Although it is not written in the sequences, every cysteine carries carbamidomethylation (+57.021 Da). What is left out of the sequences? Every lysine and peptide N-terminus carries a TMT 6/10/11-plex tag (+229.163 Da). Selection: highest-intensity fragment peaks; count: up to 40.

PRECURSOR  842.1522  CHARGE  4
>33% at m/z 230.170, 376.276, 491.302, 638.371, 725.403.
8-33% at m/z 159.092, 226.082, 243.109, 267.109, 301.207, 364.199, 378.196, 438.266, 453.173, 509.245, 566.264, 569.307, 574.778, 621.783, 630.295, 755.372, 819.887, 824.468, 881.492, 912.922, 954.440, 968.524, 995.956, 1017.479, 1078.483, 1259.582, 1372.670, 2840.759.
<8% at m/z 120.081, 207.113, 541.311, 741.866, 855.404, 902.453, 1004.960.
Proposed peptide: AHMWFDNQIHEADTTENQSGVSFDK (confidence 99%)
Chemical formula: C141[13C]8H219N37[15N]2O48S; Precursor mass error: -0.8 ppm; Share of listed intensity explained: 89%; Backbone bonds with an ion: 20 of 24; From protein: Sodium/potassium-transporting ATPase subunit alpha-1 (ATP1A1, P05023)
Fragment assignments:
imm(F)	120.081
imm(W)	159.092
whole tag	230.170
int(NQ)	243.109
int(HE)	267.109
b1+	301.207
y1+	376.276
b4++	378.196
b2+	438.266
int(HEAD)	453.173
y2+	491.302
b6++	509.245
a3+	541.311
b7++	566.264
b3+	569.307
b8-NH3++	621.783
b8++	630.295
y3+	638.371
y4+	725.403
b11++	819.887
y5+	824.468
b12++	855.404
y6+	881.492
b5+	902.453
b13++	912.922
b14-H2O++	954.440
y7+	968.524
b15-H2O++	1004.960
b6+	1017.479
b16++	1078.483
b8+	1259.582
b9+	1372.670

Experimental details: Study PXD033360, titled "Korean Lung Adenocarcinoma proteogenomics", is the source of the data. Biological source: Homo sapiens. Conditions of this sample: material: lung tissue; clinical group: never-smoker lung adenocarcinoma without EGFR or ALK alteration; extract: tryptic peptides, high-pH reversed-phase fraction, global proteome; fraction: 13. The protease used was trypsin. Instrument used: Q Exactive. Fragmentation used: HCD.